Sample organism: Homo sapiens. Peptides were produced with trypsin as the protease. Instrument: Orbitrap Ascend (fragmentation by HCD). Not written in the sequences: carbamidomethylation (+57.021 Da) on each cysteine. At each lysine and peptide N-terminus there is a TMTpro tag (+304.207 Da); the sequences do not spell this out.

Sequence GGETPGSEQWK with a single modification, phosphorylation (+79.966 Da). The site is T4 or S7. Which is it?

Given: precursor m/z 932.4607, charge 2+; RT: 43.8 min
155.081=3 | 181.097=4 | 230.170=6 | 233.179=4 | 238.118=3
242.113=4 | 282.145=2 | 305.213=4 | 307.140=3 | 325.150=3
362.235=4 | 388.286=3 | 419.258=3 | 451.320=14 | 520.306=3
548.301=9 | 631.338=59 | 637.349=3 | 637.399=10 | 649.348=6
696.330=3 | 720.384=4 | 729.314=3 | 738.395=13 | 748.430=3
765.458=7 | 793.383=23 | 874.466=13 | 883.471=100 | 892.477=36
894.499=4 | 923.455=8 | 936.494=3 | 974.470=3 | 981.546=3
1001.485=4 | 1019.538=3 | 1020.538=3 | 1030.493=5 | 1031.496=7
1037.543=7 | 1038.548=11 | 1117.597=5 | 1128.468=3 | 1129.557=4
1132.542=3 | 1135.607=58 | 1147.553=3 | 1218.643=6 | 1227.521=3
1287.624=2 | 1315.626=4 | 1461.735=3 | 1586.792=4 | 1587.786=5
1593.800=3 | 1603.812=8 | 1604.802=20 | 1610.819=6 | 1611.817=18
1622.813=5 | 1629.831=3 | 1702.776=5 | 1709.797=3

The modification is located at T4, i.e. GGET[Phospho]PGSEQWK. T4 fits b4 at 729.314, y6 at 1038.548 and y7 at 1135.607; the alternative, S7, fails to.

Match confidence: near certain, 99%
Fragment matches:
- y1, 451.320
- y2, 637.399
- y3, 765.458
- y4, 894.499
- y6, 1038.548
- y7, 1135.607
- b1, 362.235
- b2, 419.258
- b3, 548.301
- b4, 729.314
- b9, 1227.521
- y3-NH3, 748.430
- y6-H2O, 1020.538
- y7-H2O, 1117.597
- y8-H3PO4, 1218.643
- b4-H3PO4, 631.338
- b8-H3PO4, 1001.485
- b10-H3PO4, 1315.626
- a3, 520.306
- parent-H3PO4^2, 883.471
- parent-H2O^2, 923.455
- int(PG), 155.081
- int(PGS), 242.113
- tag ion, 305.213